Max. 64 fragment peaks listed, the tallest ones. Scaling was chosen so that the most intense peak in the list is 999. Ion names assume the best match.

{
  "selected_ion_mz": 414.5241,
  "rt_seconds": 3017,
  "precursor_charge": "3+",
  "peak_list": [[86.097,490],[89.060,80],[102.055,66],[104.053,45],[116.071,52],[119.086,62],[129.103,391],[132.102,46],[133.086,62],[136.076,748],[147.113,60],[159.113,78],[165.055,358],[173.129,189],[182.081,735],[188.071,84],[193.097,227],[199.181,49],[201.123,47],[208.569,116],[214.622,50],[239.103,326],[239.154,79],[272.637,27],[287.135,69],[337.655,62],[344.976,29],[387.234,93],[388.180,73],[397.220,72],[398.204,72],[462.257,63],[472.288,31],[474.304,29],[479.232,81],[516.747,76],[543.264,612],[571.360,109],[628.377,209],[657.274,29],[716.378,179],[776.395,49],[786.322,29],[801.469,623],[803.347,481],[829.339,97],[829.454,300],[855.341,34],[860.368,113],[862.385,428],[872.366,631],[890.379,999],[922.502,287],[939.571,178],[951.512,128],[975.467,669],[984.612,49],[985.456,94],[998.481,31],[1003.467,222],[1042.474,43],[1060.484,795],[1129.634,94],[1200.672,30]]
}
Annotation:
- L/I immonium, 86.097
- E immonium, 102.055
- M immonium, 104.053
- Y immonium, 136.076
- int(SL-CO), 173.129
- y1, 182.081
- int(SL), 201.123
- b3(2+), 214.622
- y2, 239.103
- b5(2+), 337.655
- b4, 543.264
- b5-NH3, 657.274
- b6-NH3, 786.322
- b6, 803.347
- a7, 862.385
- b7-H2O, 872.366
- b7, 890.379
- a8, 975.467
- b8-H2O, 985.456
- b8, 1003.467
- b9-H2O, 1042.474
- b9, 1060.484
Candidate peptides:
#1 RRDDMESLGY (almost certain)
Formula: C50H80N16O19S | Monoisotopic mass: 1240.5506 Da | Share of listed intensity explained: 61% | Bonds covered: 7 of 9 | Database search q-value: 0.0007

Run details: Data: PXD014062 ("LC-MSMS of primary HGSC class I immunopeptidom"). Derived from Homo sapiens. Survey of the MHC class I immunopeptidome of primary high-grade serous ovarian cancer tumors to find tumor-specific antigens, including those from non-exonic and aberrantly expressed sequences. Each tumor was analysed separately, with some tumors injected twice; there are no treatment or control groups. A protease was not used on the sample before the peptides were measured. MS instrument: Q Exactive HF.